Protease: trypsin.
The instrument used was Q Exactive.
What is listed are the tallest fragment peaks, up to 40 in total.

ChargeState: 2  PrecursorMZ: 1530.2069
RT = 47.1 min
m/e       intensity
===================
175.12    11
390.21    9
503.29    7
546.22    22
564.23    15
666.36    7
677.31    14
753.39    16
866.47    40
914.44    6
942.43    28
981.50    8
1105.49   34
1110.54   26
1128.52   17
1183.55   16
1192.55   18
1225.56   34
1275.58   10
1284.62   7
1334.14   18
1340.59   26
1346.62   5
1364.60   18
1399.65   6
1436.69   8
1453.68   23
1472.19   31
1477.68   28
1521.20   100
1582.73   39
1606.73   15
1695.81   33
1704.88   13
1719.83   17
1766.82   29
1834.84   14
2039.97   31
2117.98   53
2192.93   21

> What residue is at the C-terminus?
That is arginine (R).

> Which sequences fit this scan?
* DFETAIQHYSTAIEIDDEDISYLTNR	99%

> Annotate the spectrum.
y1 = 175.12; y3 = 390.21; y4 = 503.29; b5-H2O = 546.22; b5 = 564.23; y5 = 666.36; b6 = 677.31; y6 = 753.39; y7 = 866.47; a8 = 914.44; b8 = 942.43; y8 = 981.50; b9 = 1105.49; y9 = 1110.54; y20-NH3²⁺ = 1183.55; y10 = 1225.56; b11-H2O = 1275.58; y11 = 1340.59; b12 = 1364.60; y12 = 1453.68; b13 = 1477.68; prec-H2O²⁺ = 1521.20; y13 = 1582.73; b14 = 1606.73; y14 = 1695.81; b15 = 1719.83; y15 = 1766.82; b16 = 1834.84; y18 = 2117.98

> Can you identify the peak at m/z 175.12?
Identity of m/z 175.12: y1 - the last residue (R), charge 1+.

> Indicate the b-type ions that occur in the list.
b5, b6, b8, b9, b12, b13, b14, b15 and b16.